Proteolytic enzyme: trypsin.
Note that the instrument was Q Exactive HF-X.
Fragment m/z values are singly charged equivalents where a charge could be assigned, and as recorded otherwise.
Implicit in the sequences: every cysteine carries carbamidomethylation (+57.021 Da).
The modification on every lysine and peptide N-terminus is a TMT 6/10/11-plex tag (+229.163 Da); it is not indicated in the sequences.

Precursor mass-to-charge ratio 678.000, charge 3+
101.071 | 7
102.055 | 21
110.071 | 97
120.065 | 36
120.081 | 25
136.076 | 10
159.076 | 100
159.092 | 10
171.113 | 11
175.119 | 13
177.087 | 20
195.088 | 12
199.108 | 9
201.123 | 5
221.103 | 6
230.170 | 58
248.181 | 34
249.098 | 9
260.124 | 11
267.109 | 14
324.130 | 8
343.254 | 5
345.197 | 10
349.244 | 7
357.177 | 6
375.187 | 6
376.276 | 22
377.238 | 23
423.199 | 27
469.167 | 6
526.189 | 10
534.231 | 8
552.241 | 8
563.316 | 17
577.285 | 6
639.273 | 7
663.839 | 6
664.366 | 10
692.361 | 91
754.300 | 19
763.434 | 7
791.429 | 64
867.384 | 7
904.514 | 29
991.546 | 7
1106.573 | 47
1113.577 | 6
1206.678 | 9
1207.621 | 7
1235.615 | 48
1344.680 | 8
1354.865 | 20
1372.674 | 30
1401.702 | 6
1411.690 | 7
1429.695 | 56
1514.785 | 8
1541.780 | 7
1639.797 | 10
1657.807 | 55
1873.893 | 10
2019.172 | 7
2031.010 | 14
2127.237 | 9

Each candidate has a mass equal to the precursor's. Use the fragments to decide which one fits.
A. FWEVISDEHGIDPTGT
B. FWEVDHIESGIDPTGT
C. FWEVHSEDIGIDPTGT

Answer: A, FWEVISDEHGIDPTGT. Match counts for b and y ions: 14 for A, 10 for B and 10 for C.

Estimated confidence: 99%
Peaks accounted for: 159.076 -> y2-H2O | 110.071 -> imm H | 692.361 -> b3 | 791.429 -> b4 | 230.170 -> tag ion | 1429.695 -> b10 | 1657.807 -> b12 | 1235.615 -> b8 | 1106.573 -> b7 | 120.065 -> y1 | 1372.674 -> b9 | 904.514 -> b5 | 423.199 -> HGID internal | 120.081 -> imm F | 377.238 -> b1 | 102.055 -> y1-H2O | 177.087 -> y2 | 563.316 -> b2 | 267.109 -> EH internal | 195.088 -> HG internal | 171.113 -> GI internal | 260.124 -> y3-H2O | 1639.797 -> b12-H2O | 159.092 -> imm W | 664.366 -> a3 | 249.098 -> EH-H2O internal | 199.108 -> PT internal | 1344.680 -> a9 | 324.130 -> EHG internal | 1207.621 -> a8 | 349.244 -> a1 | 991.546 -> b6 | 1411.690 -> b10-H2O | 763.434 -> a4 | 375.187 -> y4 | 469.167 -> SDEH internal | 357.177 -> y4-H2O | 1401.702 -> a10 | 201.123 -> IS internal